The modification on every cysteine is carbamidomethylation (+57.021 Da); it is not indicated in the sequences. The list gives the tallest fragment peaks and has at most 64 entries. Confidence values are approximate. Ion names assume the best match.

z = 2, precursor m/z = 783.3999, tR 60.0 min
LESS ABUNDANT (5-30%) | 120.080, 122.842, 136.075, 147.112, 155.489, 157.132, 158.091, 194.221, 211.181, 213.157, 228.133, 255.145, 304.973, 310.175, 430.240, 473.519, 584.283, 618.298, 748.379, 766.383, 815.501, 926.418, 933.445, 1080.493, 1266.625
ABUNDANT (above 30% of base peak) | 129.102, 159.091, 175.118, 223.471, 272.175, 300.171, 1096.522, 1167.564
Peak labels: 175.118 [y1], 430.240 [y4], 618.298 [y6], 926.418 [y9], 1096.522 [y11], 1167.564 [y12], 584.283 [y12++], 1266.625 [y13], 300.171 [b2], 158.091 [y1-NH3], 272.175 [a2], 213.157 [int. LV], 228.133 [int. VAG], 159.091 [imm(W)]
Sequences that fit:
#1 WLVAGLGNHGMPGTR | 0.99
Molecular formula: C69H108N22O18S
Calculated monoisotopic mass: 1564.7933 Da
Explained intensity: 58%
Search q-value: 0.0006
Source protein: Probable peptidyl-tRNA hydrolase (Ptrh1, Q8BW00)
Position in protein: 21-35
Protein's organism: Mus musculus
Precursor neutral mass: 1564.785 Da
Order not shown by the fragments: W1-L2, G5-L6, G7-H9, G10-M11, P12-T14

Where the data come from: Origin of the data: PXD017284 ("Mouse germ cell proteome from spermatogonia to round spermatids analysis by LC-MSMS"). Sample source (organism): Mus musculus. The sample: material: male germ cells; fraction: fraction 5. Digestion: trypsin. How were the spectra acquired? On Q Exactive HF, using HCD.